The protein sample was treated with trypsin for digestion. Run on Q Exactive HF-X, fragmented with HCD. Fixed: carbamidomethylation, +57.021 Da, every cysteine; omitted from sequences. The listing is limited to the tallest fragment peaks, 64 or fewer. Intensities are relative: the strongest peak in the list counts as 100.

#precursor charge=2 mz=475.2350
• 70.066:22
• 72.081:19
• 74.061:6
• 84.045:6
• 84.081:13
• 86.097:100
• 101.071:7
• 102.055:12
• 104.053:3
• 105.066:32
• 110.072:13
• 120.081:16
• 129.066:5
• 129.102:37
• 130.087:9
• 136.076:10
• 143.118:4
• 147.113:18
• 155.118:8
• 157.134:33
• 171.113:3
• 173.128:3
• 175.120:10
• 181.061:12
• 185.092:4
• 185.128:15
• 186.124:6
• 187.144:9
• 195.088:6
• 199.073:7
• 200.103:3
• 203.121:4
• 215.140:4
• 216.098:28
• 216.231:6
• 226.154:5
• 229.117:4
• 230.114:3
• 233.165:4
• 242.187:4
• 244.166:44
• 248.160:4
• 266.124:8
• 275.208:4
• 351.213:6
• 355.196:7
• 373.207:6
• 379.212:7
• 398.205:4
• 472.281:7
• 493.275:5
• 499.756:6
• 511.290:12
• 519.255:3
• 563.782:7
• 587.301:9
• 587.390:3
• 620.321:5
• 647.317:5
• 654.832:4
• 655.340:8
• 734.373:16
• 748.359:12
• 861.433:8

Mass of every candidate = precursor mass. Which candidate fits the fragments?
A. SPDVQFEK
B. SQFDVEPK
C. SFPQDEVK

The peptide is SQFDVEPK (B). Matched b and y ions by option: 2 for A, 7 for B and 1 for C.

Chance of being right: 99%
Annotated peaks: {"y1+ +K": 147.113, "y2+ +P": 244.166, "y3+ +E": 373.207, "y4+ +V": 472.281, "y5+ +D": 587.301, "y6+ +F": 734.373, "b2+ +SQ": 216.098, "y1-H2O+": 129.102, "y1-NH3+": 130.087, "y2-H2O+": 226.154, "y3-H2O+": 355.196, "b2-NH3+": 199.073, "imm(P)": 70.066, "imm(V)": 72.081, "imm(E-H2O)": 84.045, "imm(K-NH3)": 84.081, "imm(Q)": 101.071, "imm(E)": 102.055, "imm(F)": 120.081}